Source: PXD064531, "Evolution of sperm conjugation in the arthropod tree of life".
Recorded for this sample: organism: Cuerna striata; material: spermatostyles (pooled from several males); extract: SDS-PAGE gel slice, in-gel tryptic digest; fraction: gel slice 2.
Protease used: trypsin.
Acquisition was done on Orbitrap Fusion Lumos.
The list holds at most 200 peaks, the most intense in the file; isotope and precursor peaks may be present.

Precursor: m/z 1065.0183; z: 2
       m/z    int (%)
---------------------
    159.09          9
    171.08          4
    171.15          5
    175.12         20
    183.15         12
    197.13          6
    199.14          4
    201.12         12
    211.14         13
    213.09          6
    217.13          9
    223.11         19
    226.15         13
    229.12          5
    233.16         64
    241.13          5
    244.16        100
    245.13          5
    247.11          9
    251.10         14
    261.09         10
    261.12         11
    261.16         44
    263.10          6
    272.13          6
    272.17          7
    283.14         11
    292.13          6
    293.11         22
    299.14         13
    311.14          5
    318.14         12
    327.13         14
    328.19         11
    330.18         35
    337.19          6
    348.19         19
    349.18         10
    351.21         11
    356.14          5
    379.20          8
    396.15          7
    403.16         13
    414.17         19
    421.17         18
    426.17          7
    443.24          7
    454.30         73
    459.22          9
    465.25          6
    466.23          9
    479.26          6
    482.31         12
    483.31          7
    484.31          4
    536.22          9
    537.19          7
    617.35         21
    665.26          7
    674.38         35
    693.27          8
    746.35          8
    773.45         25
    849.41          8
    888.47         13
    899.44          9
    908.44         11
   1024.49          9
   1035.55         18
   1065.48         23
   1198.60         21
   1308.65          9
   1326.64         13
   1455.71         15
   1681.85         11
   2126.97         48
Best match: FLSYYEQYFDVGYPLPK
ID confidence: 0.99
Also possible: none
PTMs: none
Formula: C106H141N19O28
Explained intensity: 65%
Bonds covered: 11 of 16
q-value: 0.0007
From protein: Aminopeptidase (g.27940, A0A1B6GC72)
Position in protein: 297-313
Measured neutral mass: 2128.022 Da
Peak identities: internal PL-CO at 183.15 | internal LS at 201.12 | internal PL at 211.14 | internal SY-CO at 223.11 | y2-H2O at 226.15 | a2 at 233.16 | y2 at 244.16 | internal SY at 251.10 | internal YP at 261.12 | b2 at 261.16 | internal DVG at 272.13 | internal YF-CO at 283.14 | internal QY at 292.13 | internal YE at 293.11 | internal YY-CO at 299.14 | internal YF at 311.14 | internal GYP at 318.14 | internal YY at 327.13 | b3-H2O at 330.18 | b3 at 348.19 | internal SYY-H2O at 396.15 | internal YEQ-H2O at 403.16 | internal SYY at 414.17 | internal YEQ at 421.17 | internal YFD at 426.17 | y4 at 454.30 | y6 at 674.38 | y7 at 773.45 | y8 at 888.47 | y9 at 1035.55 | y10 at 1198.60 | y11-H2O at 1308.65 | y11 at 1326.64 | y12 at 1455.71